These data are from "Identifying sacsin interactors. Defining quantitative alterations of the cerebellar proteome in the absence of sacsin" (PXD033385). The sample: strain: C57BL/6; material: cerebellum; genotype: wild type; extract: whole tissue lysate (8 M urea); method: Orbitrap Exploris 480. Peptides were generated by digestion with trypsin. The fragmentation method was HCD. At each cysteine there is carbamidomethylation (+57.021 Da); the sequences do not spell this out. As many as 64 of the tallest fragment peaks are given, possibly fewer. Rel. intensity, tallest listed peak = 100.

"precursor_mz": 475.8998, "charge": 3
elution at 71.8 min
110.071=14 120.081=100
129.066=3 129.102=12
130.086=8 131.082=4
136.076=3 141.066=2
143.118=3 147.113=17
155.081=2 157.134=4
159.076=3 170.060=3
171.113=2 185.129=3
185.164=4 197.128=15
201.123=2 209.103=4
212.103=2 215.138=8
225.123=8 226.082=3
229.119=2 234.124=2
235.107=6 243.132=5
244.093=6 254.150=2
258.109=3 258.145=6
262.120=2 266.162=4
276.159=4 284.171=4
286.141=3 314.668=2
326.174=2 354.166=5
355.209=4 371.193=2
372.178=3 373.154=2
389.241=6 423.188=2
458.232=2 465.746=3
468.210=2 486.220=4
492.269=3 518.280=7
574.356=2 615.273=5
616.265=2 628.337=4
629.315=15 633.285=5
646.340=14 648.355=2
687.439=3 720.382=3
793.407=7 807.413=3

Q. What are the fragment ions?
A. [(147.113, "y1"), (276.159, "y2"), (389.241, "y3"), (518.280, "y4"), (646.340, "y5"), (793.407, "y6"), (243.132, "b2"), (372.178, "b3"), (486.220, "b4"), (633.285, "b5"), (129.102, "y1-H2O"), (130.086, "y1-NH3"), (258.145, "y2-H2O"), (628.337, "y5-H2O"), (629.315, "y5-NH3"), (314.668, "y5-H2O++"), (225.123, "b2-H2O"), (354.166, "b3-H2O"), (468.210, "b4-H2O"), (615.273, "b5-H2O"), (616.265, "b5-NH3"), (215.138, "a2"), (226.082, "internal-EN-H2O"), (234.124, "internal-NF-CO"), (244.093, "internal-EN"), (258.109, "internal-QE"), (262.120, "internal-NF"), (371.193, "internal-QEL"), (120.081, "immonium F")]

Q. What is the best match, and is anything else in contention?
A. ELENFFQELEK
Estimated probability: 0.99
Not ruled out: none

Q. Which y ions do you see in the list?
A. y1, y2, y3, y4, y5 and y6.

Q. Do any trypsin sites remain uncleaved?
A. It has none.

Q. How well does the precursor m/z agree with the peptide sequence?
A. Referenced to the computed m/z of 475.9014, the error is -3.4 ppm.